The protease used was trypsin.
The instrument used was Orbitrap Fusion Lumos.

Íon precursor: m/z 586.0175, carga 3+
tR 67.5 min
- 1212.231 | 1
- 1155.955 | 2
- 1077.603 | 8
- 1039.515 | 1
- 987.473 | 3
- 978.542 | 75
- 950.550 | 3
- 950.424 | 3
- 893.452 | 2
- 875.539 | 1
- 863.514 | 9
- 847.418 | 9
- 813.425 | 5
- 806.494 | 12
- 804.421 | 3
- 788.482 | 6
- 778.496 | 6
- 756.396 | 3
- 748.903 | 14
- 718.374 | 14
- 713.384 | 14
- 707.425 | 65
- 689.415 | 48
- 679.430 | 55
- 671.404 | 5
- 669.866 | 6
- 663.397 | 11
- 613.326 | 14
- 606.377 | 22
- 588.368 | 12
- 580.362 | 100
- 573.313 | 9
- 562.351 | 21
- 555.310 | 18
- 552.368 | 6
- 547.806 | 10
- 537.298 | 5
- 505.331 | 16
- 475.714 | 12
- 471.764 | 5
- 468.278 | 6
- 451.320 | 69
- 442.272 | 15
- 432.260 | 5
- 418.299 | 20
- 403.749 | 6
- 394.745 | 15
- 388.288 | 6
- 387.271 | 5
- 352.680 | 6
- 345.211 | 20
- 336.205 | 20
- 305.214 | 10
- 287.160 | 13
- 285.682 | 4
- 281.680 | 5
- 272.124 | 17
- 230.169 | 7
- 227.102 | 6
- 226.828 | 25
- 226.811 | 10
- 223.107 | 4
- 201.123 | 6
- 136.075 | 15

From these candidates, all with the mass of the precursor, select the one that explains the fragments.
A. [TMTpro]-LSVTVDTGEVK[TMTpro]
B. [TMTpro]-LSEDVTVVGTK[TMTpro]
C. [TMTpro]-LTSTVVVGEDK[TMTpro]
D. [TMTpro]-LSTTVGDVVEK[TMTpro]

Choose D, [TMTpro]-LSTTVGDVVEK[TMTpro]. Tally of matched b and y ions: 6 for A, 5 for B, 7 for C and 13 for D.

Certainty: high, 99%
Peak labels:
451.320	y1
580.362	y2
679.430	y3
778.496	y4
950.550	y6
418.299	b1
505.331	b2
606.377	b3
707.425	b4
806.494	b5
863.514	b6
978.542	b7
1077.603	b8
562.351	y2-H2O
281.680	y2-H2O^2
588.368	b3-H2O
689.415	b4-H2O
788.482	b5-H2O
201.123	internal-TV
272.124	internal-VGD
305.214	intact tag